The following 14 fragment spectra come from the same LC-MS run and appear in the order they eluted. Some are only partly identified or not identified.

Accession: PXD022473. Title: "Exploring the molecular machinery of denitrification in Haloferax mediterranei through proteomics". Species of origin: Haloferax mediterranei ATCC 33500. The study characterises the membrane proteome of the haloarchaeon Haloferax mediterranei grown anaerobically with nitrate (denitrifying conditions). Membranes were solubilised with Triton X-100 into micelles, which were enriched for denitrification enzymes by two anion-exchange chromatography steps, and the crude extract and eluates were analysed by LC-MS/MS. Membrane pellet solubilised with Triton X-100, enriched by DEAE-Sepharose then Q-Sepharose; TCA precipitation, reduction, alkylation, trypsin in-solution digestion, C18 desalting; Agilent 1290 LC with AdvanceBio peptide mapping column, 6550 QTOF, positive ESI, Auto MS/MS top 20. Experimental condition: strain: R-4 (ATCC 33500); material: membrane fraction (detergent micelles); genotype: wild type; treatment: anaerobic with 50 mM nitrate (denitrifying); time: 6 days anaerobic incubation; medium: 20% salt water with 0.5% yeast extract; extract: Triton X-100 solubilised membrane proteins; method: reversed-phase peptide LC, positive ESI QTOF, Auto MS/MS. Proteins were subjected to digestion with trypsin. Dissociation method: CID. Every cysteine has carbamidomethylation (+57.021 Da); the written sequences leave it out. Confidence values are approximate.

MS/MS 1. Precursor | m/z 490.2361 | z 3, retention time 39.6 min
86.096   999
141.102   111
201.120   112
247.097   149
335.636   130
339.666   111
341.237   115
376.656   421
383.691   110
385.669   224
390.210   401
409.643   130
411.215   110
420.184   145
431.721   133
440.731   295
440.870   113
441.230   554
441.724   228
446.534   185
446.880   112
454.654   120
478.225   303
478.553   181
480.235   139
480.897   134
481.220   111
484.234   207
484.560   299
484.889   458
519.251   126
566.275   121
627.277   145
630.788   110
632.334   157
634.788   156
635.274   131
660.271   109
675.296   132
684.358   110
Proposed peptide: LSDLRDDLESQR plus a sodium ion in place of a proton (+21.982 Da), site not determined
ID confidence: 30%
Observed mass: 1467.686 Da
Peak identities:
86.096   999 <Imm-L/I>
141.102   111 <none>
201.120   112 <b2>
247.097   149 <none>
335.636   130 <none>
339.666   111 <none>
341.237   115 <none>
376.656   421 <none>
383.691   110 <none>
385.669   224 <none>
390.210   401 <y3>
409.643   130 <none>
411.215   110 <none>
420.184   145 <none>
431.721   133 <none>
440.731   295 <none>
440.870   113 <none>
441.230   554 <none>
441.724   228 <none>
446.534   185 <none>
446.880   112 <none>
454.654   120 <none>
478.225   303 <none>
478.553   181 <none>
480.235   139 <none>
480.897   134 <none>
481.220   111 <none>
484.234   207 <p-H2O³⁺>
484.560   299 <p-NH3³⁺>
484.889   458 <p-NH3³⁺ 13C>
519.251   126 <y4>
566.275   121 <none>
627.277   145 <none>
630.788   110 <none>
632.334   157 <y5>
634.788   156 <y10²⁺>
635.274   131 <none>
660.271   109 <none>
675.296   132 <none>
684.358   110 <none>

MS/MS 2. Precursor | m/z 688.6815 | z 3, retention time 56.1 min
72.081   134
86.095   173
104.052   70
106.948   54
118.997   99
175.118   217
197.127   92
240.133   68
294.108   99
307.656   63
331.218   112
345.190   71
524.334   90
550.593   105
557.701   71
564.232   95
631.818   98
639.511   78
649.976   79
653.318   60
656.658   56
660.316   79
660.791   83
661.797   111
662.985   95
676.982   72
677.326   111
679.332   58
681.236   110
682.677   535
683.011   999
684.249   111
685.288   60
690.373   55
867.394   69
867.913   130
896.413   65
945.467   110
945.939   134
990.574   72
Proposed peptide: VREQVENELAELEGDRR and a sodium ion in place of a proton (+21.982 Da), position not fixed by the fragments
ID confidence: 30%
Observed mass: 2063.023 Da
Peak identities:
72.081   134 <Imm-V>
86.095   173 <Imm-L/I>
104.052   70 <none>
106.948   54 <none>
118.997   99 <none>
175.118   217 <y1>
197.127   92 <none>
240.133   68 <none>
294.108   99 <none>
307.656   63 <none>
331.218   112 <y2>
345.190   71 <none>
524.334   90 <none>
550.593   105 <none>
557.701   71 <none>
564.232   95 <none>
631.818   98 <none>
639.511   78 <none>
649.976   79 <none>
653.318   60 <none>
656.658   56 <none>
660.316   79 <none>
660.791   83 <none>
661.797   111 <none>
662.985   95 <none>
676.982   72 <none>
677.326   111 <none>
679.332   58 <none>
681.236   110 <none>
682.677   535 <none>
683.011   999 <none>
684.249   111 <none>
685.288   60 <none>
690.373   55 <none>
867.394   69 <b15²⁺>
867.913   130 <none>
896.413   65 <none>
945.467   110 <y8>
945.939   134 <none>
990.574   72 <none>

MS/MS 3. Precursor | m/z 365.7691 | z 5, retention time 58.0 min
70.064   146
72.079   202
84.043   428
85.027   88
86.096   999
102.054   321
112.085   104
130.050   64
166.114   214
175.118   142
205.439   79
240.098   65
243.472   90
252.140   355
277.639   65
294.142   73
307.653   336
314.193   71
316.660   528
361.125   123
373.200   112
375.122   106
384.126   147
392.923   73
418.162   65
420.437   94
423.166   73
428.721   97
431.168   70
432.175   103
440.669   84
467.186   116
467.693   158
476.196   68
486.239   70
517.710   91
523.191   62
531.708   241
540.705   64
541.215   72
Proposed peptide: EQVENELAELEGDRR, carrying a potassium ion in place of a proton (+37.956 Da) at an undetermined site
ID confidence: 40%
Observed mass: 1823.809 Da
Peak identities:
70.064   146 <none>
72.079   202 <Imm-V>
84.043   428 <Imm-E-H2O>
85.027   88 <none>
86.096   999 <Imm-L/I>
102.054   321 <a1>
112.085   104 <none>
130.050   64 <none>
166.114   214 <y2²⁺>
175.118   142 <y1>
205.439   79 <none>
240.098   65 <b2-H2O>
243.472   90 <none>
252.140   355 <y4²⁺>
277.639   65 <none>
294.142   73 <none>
307.653   336 <y5-H2O²⁺>
314.193   71 <y2-NH3>
316.660   528 <y5²⁺>
361.125   123 <none>
373.200   112 <y6²⁺>
375.122   106 <none>
384.126   147 <none>
392.923   73 <none>
418.162   65 <none>
420.437   94 <none>
423.166   73 <none>
428.721   97 <y7-H2O²⁺>
431.168   70 <none>
432.175   103 <none>
440.669   84 <none>
467.186   116 <none>
467.693   158 <none>
476.196   68 <none>
486.239   70 <y4-NH3>
517.710   91 <none>
523.191   62 <none>
531.708   241 <none>
540.705   64 <none>
541.215   72 <none>

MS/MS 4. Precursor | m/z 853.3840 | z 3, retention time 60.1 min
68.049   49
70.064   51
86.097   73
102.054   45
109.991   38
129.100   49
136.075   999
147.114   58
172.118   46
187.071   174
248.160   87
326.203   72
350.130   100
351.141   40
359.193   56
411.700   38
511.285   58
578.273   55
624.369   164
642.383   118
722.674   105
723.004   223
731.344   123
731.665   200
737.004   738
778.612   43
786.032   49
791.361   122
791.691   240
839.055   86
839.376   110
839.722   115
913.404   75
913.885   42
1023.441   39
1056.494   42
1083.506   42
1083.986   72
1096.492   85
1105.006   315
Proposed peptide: DAYPDK(carb)GNLEAGETYEHTFETK
ID confidence: 35%
Observed mass: 2557.130 Da
Peak identities:
68.049   49 <none>
70.064   51 <Imm-P>
86.097   73 <Imm-L/I>
102.054   45 <Imm-E>
109.991   38 <none>
129.100   49 <none>
136.075   999 <Imm-Y>
147.114   58 <y1>
172.118   46 <none>
187.071   174 <b2>
248.160   87 <y2>
326.203   72 <none>
350.130   100 <b3>
351.141   40 <none>
359.193   56 <y3-H2O>
411.700   38 <none>
511.285   58 <none>
578.273   55 <y9²⁺>
624.369   164 <none>
642.383   118 <none>
722.674   105 <none>
723.004   223 <none>
731.344   123 <none>
731.665   200 <none>
737.004   738 <y19³⁺>
778.612   43 <none>
786.032   49 <none>
791.361   122 <y20³⁺>
791.691   240 <y20³⁺ 13C>
839.055   86 <none>
839.376   110 <none>
839.722   115 <none>
913.404   75 <y16²⁺>
913.885   42 <none>
1023.441   39 <none>
1056.494   42 <y18²⁺>
1083.506   42 <none>
1083.986   72 <none>
1096.492   85 <y19-NH3²⁺>
1105.006   315 <y19²⁺>

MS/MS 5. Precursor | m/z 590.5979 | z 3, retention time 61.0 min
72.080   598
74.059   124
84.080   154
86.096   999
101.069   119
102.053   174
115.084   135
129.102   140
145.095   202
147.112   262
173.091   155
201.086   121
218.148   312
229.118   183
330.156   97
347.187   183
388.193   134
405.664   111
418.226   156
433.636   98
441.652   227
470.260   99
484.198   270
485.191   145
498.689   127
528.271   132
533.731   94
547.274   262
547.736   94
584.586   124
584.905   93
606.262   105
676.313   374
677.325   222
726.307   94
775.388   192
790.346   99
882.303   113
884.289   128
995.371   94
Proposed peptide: TAEQEADDIVEEAEAK, carrying a sodium ion in place of a proton (+21.982 Da) at an undetermined site
ID confidence: 90%
Observed mass: 1768.772 Da
Peak identities:
72.080   598 <Imm-V>
74.059   124 <y1²⁺>
84.080   154 <Imm-K-NH3>
86.096   999 <Imm-L/I>
101.069   119 <Imm-Q>
102.053   174 <Imm-E>
115.084   135 <none>
129.102   140 <y1-H2O>
145.095   202 <a2>
147.112   262 <y1>
173.091   155 <b2>
201.086   121 <int(AE)>
218.148   312 <y2>
229.118   183 <int(DI)>
330.156   97 <none>
347.187   183 <y3>
388.193   134 <y7²⁺>
405.664   111 <none>
418.226   156 <y4>
433.636   98 <none>
441.652   227 <none>
470.260   99 <none>
484.198   270 <none>
485.191   145 <none>
498.689   127 <none>
528.271   132 <none>
533.731   94 <none>
547.274   262 <y5>
547.736   94 <none>
584.586   124 <p-H2O³⁺>
584.905   93 <p-NH3³⁺>
606.262   105 <y11²⁺>
676.313   374 <y6>
677.325   222 <none>
726.307   94 <y13-NH3²⁺>
775.388   192 <y7>
790.346   99 <y14-H2O²⁺>
882.303   113 <b8>
884.289   128 <none>
995.371   94 <b9>

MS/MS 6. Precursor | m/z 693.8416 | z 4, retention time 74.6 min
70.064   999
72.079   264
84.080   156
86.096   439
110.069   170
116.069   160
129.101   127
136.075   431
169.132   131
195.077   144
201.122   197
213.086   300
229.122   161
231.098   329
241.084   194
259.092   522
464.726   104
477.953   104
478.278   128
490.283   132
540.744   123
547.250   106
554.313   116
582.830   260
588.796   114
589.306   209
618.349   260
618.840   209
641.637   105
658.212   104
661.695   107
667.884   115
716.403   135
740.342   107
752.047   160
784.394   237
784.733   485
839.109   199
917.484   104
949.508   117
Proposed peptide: EEYPDIEVTENPVAGGAGQNLHAVIK, carrying a sodium ion in place of a proton (+21.982 Da) at an undetermined site
ID confidence: 40%
Observed mass: 2771.337 Da
Peak identities:
70.064   999 <Imm-P>
72.079   264 <Imm-V>
84.080   156 <Imm-K-NH3>
86.096   439 <Imm-L/I>
110.069   170 <Imm-H>
116.069   160 <none>
129.101   127 <y1-H2O>
136.075   431 <Imm-Y>
169.132   131 <none>
195.077   144 <none>
201.122   197 <int(VT)>
213.086   300 <int(PD)>
229.122   161 <none>
231.098   329 <a2>
241.084   194 <b2-H2O>
259.092   522 <b2>
464.726   104 <none>
477.953   104 <none>
478.278   128 <none>
490.283   132 <y9²⁺>
540.744   123 <none>
547.250   106 <none>
554.313   116 <y11²⁺>
582.830   260 <y12²⁺>
588.796   114 <none>
589.306   209 <none>
618.349   260 <y13²⁺>
618.840   209 <none>
641.637   105 <none>
658.212   104 <none>
661.695   107 <none>
667.884   115 <y14²⁺>
716.403   135 <y15²⁺>
740.342   107 <none>
752.047   160 <y22³⁺>
784.394   237 <y23³⁺>
784.733   485 <y23³⁺ 13C>
839.109   199 <none>
917.484   104 <none>
949.508   117 <none>

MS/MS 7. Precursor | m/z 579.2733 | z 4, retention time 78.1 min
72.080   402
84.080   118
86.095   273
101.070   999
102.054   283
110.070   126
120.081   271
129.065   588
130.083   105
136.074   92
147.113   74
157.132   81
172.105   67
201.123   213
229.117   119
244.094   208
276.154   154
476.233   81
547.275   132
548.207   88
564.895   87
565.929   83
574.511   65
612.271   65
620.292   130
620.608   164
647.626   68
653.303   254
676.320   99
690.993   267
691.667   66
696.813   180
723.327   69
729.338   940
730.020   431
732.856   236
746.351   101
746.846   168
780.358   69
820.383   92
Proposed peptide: none found
Observed mass: 2313.064 Da

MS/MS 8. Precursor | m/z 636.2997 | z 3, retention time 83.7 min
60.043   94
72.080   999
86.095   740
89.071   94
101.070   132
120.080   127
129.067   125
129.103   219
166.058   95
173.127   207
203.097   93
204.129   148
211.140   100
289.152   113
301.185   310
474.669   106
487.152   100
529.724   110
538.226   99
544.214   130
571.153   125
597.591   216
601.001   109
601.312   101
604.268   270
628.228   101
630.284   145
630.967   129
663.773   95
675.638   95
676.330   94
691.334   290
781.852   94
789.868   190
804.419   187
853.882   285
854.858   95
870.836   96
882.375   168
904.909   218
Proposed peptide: VTEQMYDTLINFEPGK with a sodium ion in place of a proton (+21.982 Da) (unlocalised)
ID confidence: 40%
Observed mass: 1905.877 Da
Peak identities:
60.043   94 <none>
72.080   999 <Imm-V>
86.095   740 <Imm-L/I>
89.071   94 <none>
101.070   132 <Imm-Q>
120.080   127 <Imm-F>
129.067   125 <none>
129.103   219 <y1-H2O>
166.058   95 <none>
173.127   207 <a2>
203.097   93 <none>
204.129   148 <y2>
211.140   100 <none>
289.152   113 <y5²⁺>
301.185   310 <y3>
474.669   106 <none>
487.152   100 <none>
529.724   110 <none>
538.226   99 <none>
544.214   130 <none>
571.153   125 <none>
597.591   216 <none>
601.001   109 <none>
601.312   101 <none>
604.268   270 <none>
628.228   101 <none>
630.284   145 <p-H2O³⁺>
630.967   129 <none>
663.773   95 <none>
675.638   95 <none>
676.330   94 <none>
691.334   290 <y6>
781.852   94 <none>
789.868   190 <none>
804.419   187 <y7>
853.882   285 <y14²⁺>
854.858   95 <none>
870.836   96 <none>
882.375   168 <none>
904.909   218 <none>

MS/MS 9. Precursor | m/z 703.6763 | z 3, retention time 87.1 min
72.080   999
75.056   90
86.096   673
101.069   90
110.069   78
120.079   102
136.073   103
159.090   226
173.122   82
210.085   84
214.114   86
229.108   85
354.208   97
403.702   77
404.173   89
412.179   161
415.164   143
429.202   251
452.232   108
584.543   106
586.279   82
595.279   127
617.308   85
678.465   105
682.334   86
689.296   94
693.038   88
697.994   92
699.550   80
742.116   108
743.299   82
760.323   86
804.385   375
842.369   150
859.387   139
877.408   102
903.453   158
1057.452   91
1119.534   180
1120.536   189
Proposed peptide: VNNTFDSVLN(deam)TVWEDNLK
ID confidence: 85%
Chemical formula: C93H141N23O33
Share of listed intensity explained: 62%
Observed mass: 2108.007 Da
Peak identities:
72.080   999 <Imm-V>
75.056   90 <none>
86.096   673 <Imm-L/I>
101.069   90 <none>
110.069   78 <none>
120.079   102 <Imm-F>
136.073   103 <none>
159.090   226 <Imm-W>
173.122   82 <none>
210.085   84 <none>
214.114   86 <none>
229.108   85 <none>
354.208   97 <none>
403.702   77 <none>
404.173   89 <none>
412.179   161 <b4-NH3>
415.164   143 <none>
429.202   251 <b4>
452.232   108 <y7²⁺>
584.543   106 <none>
586.279   82 <none>
595.279   127 <none>
617.308   85 <none>
678.465   105 <none>
682.334   86 <none>
689.296   94 <none>
693.038   88 <none>
697.994   92 <p-NH3³⁺>
699.550   80 <none>
742.116   108 <none>
743.299   82 <none>
760.323   86 <b7-H2O>
804.385   375 <y6>
842.369   150 <none>
859.387   139 <b8-H2O>
877.408   102 <b8>
903.453   158 <y7>
1057.452   91 <none>
1119.534   180 <y9>
1120.536   189 <y9 13C>

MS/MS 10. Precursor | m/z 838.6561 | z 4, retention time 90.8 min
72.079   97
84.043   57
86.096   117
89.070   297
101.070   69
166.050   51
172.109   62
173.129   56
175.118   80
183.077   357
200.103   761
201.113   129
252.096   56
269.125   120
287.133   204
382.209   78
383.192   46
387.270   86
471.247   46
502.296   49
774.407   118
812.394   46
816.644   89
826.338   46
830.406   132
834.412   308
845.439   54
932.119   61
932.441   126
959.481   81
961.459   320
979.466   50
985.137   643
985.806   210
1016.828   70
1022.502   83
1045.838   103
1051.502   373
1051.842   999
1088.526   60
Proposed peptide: AQSLASGELDIVDGLGAQSSVQVENASNADLVR, carrying a calcium ion in place of two protons (+37.947 Da) at an undetermined site
ID confidence: 40%
Observed mass: 3350.595 Da
Peak identities:
72.079   97 <Imm-V>
84.043   57 <Imm-E-H2O>
86.096   117 <Imm-L/I>
89.070   297 <none>
101.070   69 <Imm-Q>
166.050   51 <none>
172.109   62 <a2>
173.129   56 <none>
175.118   80 <y1>
183.077   357 <b2-NH3>
200.103   761 <b2>
201.113   129 <none>
252.096   56 <none>
269.125   120 <b3-H2O>
287.133   204 <b3>
382.209   78 <b4-H2O>
383.192   46 <b4-NH3>
387.270   86 <y3>
471.247   46 <b5>
502.296   49 <y4>
774.407   118 <y7>
812.394   46 <none>
816.644   89 <none>
826.338   46 <none>
830.406   132 <none>
834.412   308 <none>
845.439   54 <y8>
932.119   61 <none>
932.441   126 <none>
959.481   81 <y9>
961.459   320 <none>
979.466   50 <none>
985.137   643 <none>
985.806   210 <none>
1016.828   70 <none>
1022.502   83 <none>
1045.838   103 <none>
1051.502   373 <none>
1051.842   999 <none>
1088.526   60 <y10>

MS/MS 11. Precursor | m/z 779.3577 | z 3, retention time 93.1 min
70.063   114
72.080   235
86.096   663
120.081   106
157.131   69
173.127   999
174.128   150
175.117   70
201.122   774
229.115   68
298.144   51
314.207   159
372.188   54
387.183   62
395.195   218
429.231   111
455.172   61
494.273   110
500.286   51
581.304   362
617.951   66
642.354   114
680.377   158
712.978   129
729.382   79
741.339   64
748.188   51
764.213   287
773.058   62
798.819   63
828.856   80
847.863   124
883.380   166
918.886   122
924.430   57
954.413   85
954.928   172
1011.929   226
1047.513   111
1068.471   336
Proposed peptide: SLLDAAAVEFEDEDEVSVYGR with a sodium ion in place of a proton (+21.982 Da) (unlocalised)
ID confidence: 90%
Observed mass: 2335.051 Da
Peak identities:
70.063   114 <none>
72.080   235 <Imm-V>
86.096   663 <Imm-L/I>
120.081   106 <Imm-F>
157.131   69 <none>
173.127   999 <a2>
174.128   150 <a2 13C>
175.117   70 <y1>
201.122   774 <b2>
229.115   68 <none>
298.144   51 <none>
314.207   159 <b3>
372.188   54 <none>
387.183   62 <none>
395.195   218 <none>
429.231   111 <b4>
455.172   61 <none>
494.273   110 <y4>
500.286   51 <none>
581.304   362 <y5>
617.951   66 <none>
642.354   114 <b7>
680.377   158 <y6>
712.978   129 <none>
729.382   79 <none>
741.339   64 <none>
748.188   51 <none>
764.213   287 <none>
773.058   62 <none>
798.819   63 <none>
828.856   80 <none>
847.863   124 <y14²⁺>
883.380   166 <y15²⁺>
918.886   122 <y16²⁺>
924.430   57 <y8>
954.413   85 <y17²⁺>
954.928   172 <none>
1011.929   226 <y18²⁺>
1047.513   111 <none>
1068.471   336 <y19²⁺>

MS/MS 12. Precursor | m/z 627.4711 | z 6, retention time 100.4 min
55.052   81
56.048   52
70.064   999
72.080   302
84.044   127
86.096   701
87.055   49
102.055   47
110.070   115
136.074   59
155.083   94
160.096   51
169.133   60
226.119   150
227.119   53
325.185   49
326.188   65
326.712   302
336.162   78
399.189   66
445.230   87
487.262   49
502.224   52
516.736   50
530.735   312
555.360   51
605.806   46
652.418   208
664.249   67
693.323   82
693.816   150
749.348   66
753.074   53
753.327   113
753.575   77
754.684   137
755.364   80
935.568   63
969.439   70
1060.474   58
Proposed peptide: HAVHPGESMGGPVELPQVWAFSADDGDPSVPGPILR, carrying a potassium ion in place of a proton (+37.956 Da) at an undetermined site
ID confidence: 40%
Observed mass: 3758.783 Da
Peak identities:
55.052   81 <none>
56.048   52 <none>
70.064   999 <Imm-P>
72.080   302 <Imm-V>
84.044   127 <Imm-E-H2O>
86.096   701 <Imm-L/I>
87.055   49 <none>
102.055   47 <Imm-E>
110.070   115 <Imm-H>
136.074   59 <none>
155.083   94 <int(PG)>
160.096   51 <none>
169.133   60 <none>
226.119   150 <int(PQ)>
227.119   53 <none>
325.185   49 <int(PQV)>
326.188   65 <none>
326.712   302 <y6²⁺>
336.162   78 <none>
399.189   66 <b8-H2O²⁺>
445.230   87 <b4>
487.262   49 <none>
502.224   52 <b10²⁺>
516.736   50 <none>
530.735   312 <b11²⁺>
555.360   51 <y5>
605.806   46 <none>
652.418   208 <y6>
664.249   67 <none>
693.323   82 <b14²⁺>
693.816   150 <none>
749.348   66 <none>
753.074   53 <none>
753.327   113 <none>
753.575   77 <none>
754.684   137 <none>
755.364   80 <none>
935.568   63 <y9>
969.439   70 <y18²⁺>
1060.474   58 <b11>

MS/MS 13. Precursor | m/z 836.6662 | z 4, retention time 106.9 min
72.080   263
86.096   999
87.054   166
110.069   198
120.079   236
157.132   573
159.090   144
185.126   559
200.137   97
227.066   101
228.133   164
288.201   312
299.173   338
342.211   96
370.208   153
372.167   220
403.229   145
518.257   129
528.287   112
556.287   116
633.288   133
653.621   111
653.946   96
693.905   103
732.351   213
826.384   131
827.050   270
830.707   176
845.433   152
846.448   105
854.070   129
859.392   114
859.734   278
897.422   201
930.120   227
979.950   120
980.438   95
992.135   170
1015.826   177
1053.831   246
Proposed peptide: ALNAWVLPHQAAIPSVSSAFEDGVIVDDDLR with a potassium ion in place of a proton (+37.956 Da); the site is not settled
ID confidence: 40%
Observed mass: 3342.636 Da
Peak identities:
72.080   263 <Imm-V>
86.096   999 <Imm-L/I>
87.054   166 <Imm-N>
110.069   198 <Imm-H>
120.079   236 <Imm-F>
157.132   573 <a2>
159.090   144 <Imm-W>
185.126   559 <b2>
200.137   97 <int(LN-CO)>
227.066   101 <none>
228.133   164 <int(LN)>
288.201   312 <y2>
299.173   338 <b3>
342.211   96 <a4>
370.208   153 <b4>
372.167   220 <int(NAW)>
403.229   145 <y3>
518.257   129 <y4>
528.287   112 <none>
556.287   116 <b5>
633.288   133 <y5>
653.621   111 <none>
653.946   96 <none>
693.905   103 <none>
732.351   213 <y6>
826.384   131 <none>
827.050   270 <y23³⁺>
830.707   176 <none>
845.433   152 <y7>
846.448   105 <none>
854.070   129 <none>
859.392   114 <y24³⁺>
859.734   278 <y24³⁺ 13C>
897.422   201 <none>
930.120   227 <y26³⁺>
979.950   120 <y18²⁺>
980.438   95 <none>
992.135   170 <y27³⁺>
1015.826   177 <y28³⁺>
1053.831   246 <y29³⁺>

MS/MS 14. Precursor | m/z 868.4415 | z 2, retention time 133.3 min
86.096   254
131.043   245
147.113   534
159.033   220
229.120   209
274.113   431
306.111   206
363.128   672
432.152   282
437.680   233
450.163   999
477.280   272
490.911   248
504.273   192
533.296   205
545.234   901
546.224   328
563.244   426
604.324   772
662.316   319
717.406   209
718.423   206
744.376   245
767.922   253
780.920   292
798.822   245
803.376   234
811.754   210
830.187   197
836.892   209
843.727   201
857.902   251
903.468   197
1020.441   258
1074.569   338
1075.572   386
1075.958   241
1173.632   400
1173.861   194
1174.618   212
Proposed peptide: (carb)-DFGSLVDELLAGSIEK
ID confidence: 90%
Chemical formula: C76H122N18O28
Share of listed intensity explained: 58%
Observed mass: 1734.868 Da
Peak identities:
86.096   254 <Imm-L/I>
131.043   245 <a1>
147.113   534 <y1>
159.033   220 <none>
229.120   209 <none>
274.113   431 <none>
306.111   206 <b2>
363.128   672 <b3>
432.152   282 <b4-H2O>
437.680   233 <none>
450.163   999 <b4>
477.280   272 <none>
490.911   248 <none>
504.273   192 <none>
533.296   205 <y5>
545.234   901 <b5-H2O>
546.224   328 <none>
563.244   426 <b5>
604.324   772 <y6>
662.316   319 <b6>
717.406   209 <y7>
718.423   206 <none>
744.376   245 <none>
767.922   253 <none>
780.920   292 <y15-NH3²⁺>
798.822   245 <none>
803.376   234 <none>
811.754   210 <none>
830.187   197 <none>
836.892   209 <none>
843.727   201 <none>
857.902   251 <none>
903.468   197 <none>
1020.441   258 <none>
1074.569   338 <y10>
1075.572   386 <y10 13C>
1075.958   241 <none>
1173.632   400 <y11>
1173.861   194 <none>
1174.618   212 <none>